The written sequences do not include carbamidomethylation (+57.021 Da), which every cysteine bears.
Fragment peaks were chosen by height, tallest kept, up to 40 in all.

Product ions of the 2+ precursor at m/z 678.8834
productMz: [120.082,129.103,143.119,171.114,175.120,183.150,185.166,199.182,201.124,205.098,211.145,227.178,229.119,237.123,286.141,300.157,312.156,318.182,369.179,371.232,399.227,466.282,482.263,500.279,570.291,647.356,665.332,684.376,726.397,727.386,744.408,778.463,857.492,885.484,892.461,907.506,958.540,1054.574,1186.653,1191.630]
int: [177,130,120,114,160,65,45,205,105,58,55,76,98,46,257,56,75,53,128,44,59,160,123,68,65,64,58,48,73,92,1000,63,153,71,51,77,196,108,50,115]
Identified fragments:
| m/z | ion |
|---|---|
| 175.120 | y1 +R |
| 647.356 | y5 |
| 744.408 | y6 +P |
| 857.492 | y7 +I |
| 958.540 | y8 +T |
| 1186.653 | y10 +DL |
| 171.114 | b2 +GL |
| 286.141 | b3 +D |
| 399.227 | b4 +L |
| 500.279 | b5 +T |
| 726.397 | y6-H2O |
| 727.386 | y6-NH3 |
| 482.263 | b5-H2O |
| 143.119 | a2 |
| 371.232 | a4 |
| 183.150 | IP-CO internal |
| 201.124 | LD-CO internal |
| 211.145 | IP internal |
| 229.119 | LD internal |
| 120.082 | imm(F) |
Putative peptide: GLDLTIPPFIDR - 99%
Mods: none; Monoisotopic mass: 1355.7449 Da; Cleavages seen: 7 of 11; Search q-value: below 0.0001; Measured neutral mass: 1355.752 Da

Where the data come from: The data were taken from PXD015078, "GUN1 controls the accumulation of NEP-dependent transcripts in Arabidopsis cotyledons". The sample comes from Arabidopsis thaliana. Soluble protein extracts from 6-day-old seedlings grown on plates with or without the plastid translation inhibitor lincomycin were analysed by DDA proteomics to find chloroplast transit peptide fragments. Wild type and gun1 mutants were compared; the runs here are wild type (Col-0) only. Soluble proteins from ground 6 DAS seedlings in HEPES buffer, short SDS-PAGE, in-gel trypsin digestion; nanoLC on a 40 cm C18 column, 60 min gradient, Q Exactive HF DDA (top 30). The sample: strain: Col-0; genotype: wild type; material: seedlings (cotyledons); treatment: lincomycin; time: 6 days after sowing; extract: soluble protein fraction. Proteins were subjected to digestion with trypsin.